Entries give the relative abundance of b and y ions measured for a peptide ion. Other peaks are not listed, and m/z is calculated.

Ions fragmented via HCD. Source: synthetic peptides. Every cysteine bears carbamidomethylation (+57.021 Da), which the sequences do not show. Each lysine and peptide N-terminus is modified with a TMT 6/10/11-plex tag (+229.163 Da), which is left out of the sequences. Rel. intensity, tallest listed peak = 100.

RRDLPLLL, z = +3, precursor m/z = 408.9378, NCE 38
980.620 1 "b6"
867.536 2 "b5"
657.399 3 "b3"
547.356 6 "b7^2"
542.372 2 "b2"
490.814 99 "b6^2"
455.323 1 "y4"
434.272 100 "b5^2"
420.271 6 "y7^2"
385.745 50 "b4^2"
329.203 66 "b3^2"
271.690 17 "b2^2"
245.186 12 "y2"
132.102 40 "y1"

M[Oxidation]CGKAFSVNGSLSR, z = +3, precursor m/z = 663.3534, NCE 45
1613.818 12 "b11"
1169.621 5 "b6"
1037.537 27 "y10"
966.500 20 "y9"
951.516 4 "b4"
819.432 25 "y8"
807.413 5 "b11^2"
806.427 11 "y13^2"
735.386 3 "b9^2"
732.400 30 "y7"
726.412 26 "y12^2"
633.331 17 "y6"
519.289 27 "y5"
476.261 3 "b4^2"
462.267 10 "y4"
377.206 3 "b1"
375.235 7 "y3"
262.151 11 "y2"
175.119 100 "y1"

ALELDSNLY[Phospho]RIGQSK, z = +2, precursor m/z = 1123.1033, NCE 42
1474.762 17 "y10"
1387.730 8 "y9"
1085.604 11 "b8"
972.520 17 "b7"
858.477 9 "b6"
771.445 49 "b5"
761.472 16 "y5"
737.884 7 "y10^2"
656.418 13 "b4"
648.388 31 "y4"
591.366 9 "y3"
543.334 70 "b3"
463.308 21 "y2"
414.291 47 "b2"
376.276 50 "y1"
301.207 100 "b1"